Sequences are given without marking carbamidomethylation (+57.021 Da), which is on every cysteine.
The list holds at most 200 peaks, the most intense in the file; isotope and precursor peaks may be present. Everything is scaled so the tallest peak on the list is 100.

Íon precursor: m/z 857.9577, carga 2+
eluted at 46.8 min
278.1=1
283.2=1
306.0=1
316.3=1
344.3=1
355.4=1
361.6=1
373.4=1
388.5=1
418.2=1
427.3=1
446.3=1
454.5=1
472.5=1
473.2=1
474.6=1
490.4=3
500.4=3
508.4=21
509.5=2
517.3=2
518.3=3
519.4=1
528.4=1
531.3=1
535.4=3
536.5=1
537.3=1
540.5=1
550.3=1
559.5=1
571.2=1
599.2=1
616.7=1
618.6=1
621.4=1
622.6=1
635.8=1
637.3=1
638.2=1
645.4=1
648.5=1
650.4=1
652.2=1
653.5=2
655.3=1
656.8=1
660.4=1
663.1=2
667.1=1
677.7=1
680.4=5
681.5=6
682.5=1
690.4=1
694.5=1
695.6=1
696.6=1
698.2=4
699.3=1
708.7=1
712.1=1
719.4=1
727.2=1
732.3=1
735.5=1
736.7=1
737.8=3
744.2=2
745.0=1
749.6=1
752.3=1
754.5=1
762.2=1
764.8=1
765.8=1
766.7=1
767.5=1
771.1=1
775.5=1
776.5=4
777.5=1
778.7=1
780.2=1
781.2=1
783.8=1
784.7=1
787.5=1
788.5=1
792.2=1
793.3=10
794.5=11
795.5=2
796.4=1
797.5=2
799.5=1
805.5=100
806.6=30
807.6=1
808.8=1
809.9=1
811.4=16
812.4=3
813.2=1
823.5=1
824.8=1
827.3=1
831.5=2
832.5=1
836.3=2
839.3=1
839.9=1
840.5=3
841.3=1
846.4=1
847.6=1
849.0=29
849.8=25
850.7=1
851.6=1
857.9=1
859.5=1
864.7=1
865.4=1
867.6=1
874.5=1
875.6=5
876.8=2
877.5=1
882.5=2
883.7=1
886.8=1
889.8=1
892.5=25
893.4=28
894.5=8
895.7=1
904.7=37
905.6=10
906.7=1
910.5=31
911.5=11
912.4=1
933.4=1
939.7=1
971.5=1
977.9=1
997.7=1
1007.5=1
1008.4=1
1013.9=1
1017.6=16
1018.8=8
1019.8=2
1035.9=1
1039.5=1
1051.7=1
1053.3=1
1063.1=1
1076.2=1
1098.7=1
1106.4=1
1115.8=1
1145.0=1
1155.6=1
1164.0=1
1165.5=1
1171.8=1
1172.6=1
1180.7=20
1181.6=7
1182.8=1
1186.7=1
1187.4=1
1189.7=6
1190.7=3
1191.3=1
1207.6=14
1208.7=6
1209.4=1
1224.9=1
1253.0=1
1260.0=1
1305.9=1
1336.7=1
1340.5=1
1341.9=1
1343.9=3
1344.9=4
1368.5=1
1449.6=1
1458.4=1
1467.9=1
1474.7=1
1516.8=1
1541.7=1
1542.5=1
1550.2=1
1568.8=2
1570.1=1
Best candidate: VGTNYYIVPSLPYTK (confidence 99%)
PTMs: none
Chemical formula: C82H123N17O23
Monoisotopic mass: 1713.8978 Da
Intensity explained: 76%
Order taken from the database: V1-N4, P9-L11, P12-T14
Fragment assignments:
m/z 490.4: y4-H2O
m/z 500.4: y9-H2O++
m/z 508.4: y4
m/z 518.3: b5-NH3
m/z 519.4: b5-NH3 13C
m/z 535.4: b5
m/z 536.5: b5 13C
m/z 680.4: b6-H2O
m/z 681.5: b6-NH3
m/z 682.5: b6-NH3 13C
m/z 698.2: b6
m/z 699.3: b6 13C
m/z 793.3: b7-H2O
m/z 794.5: b7-NH3
m/z 795.5: b7-NH3 13C
m/z 805.5: y7
m/z 806.6: y7 13C
m/z 811.4: b7
m/z 812.4: b7 13C
m/z 849.0: p-H2O++
m/z 892.5: b8-H2O
m/z 893.4: b8-NH3
m/z 894.5: b8-NH3 13C
m/z 904.7: y8
m/z 905.6: y8 13C
m/z 910.5: b8
m/z 911.5: b8 13C
m/z 1017.6: y9
m/z 1018.8: y9 13C
m/z 1180.7: y10
m/z 1181.6: y10 13C
m/z 1189.7: b11-H2O
m/z 1207.6: b11
m/z 1208.7: b11 13C
m/z 1343.9: y11
m/z 1568.8: b14

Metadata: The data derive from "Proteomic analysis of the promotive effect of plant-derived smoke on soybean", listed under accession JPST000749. Sample details: organism: Glycine max (soybean). The proteins were cleaved with trypsin. Instrument of acquisition: LTQ Orbitrap. Fragment masses are of low resolution, good to about 0.5 m/z.